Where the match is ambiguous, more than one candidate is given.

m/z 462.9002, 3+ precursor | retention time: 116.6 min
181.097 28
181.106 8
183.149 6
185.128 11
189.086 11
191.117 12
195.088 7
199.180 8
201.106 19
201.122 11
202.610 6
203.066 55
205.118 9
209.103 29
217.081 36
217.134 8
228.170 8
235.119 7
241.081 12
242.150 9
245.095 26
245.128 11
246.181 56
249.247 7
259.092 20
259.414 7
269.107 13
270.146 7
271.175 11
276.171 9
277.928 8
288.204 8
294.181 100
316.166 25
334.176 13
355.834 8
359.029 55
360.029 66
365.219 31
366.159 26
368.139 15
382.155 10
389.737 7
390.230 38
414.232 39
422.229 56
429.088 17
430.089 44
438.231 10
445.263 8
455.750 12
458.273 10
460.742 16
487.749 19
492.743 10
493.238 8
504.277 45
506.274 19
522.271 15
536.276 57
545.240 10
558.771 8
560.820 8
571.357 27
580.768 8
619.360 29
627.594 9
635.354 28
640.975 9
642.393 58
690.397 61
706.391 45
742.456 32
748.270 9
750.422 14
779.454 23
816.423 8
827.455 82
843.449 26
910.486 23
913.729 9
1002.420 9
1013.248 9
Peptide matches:
#1 SDIPM(+15.99)HALSMLR	0.60
#2 SDIPMHALSM(+15.99)LR	0.40
Protein match: Aconitate hydratase B (acn, Q8KEY9)
Residues: 195-206
Taxon: Chlorobaculum tepidum
Identified fragments for the first candidate:
203.066  b2+
245.128  y4-NH3++
271.175  y2-NH3+
288.204  y2+
382.155  int(PM(+15.99)H)
414.232  y7++
455.750  y8-CH4SO++
487.749  y8++
504.277  y9-CH4SO++
506.274  y4+
536.276  y9++
619.360  y5+
690.397  y6+
827.455  y7+
910.486  y8-CH4SO+

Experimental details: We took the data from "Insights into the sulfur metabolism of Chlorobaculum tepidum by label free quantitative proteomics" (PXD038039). The sample originates from Chlorobaculum tepidum TLS. Recorded for this sample: material: whole cell lysate; time: 40 hours post incubation. Proteins were cut into peptides with trypsin. Tandem mass spectra were obtained by HCD.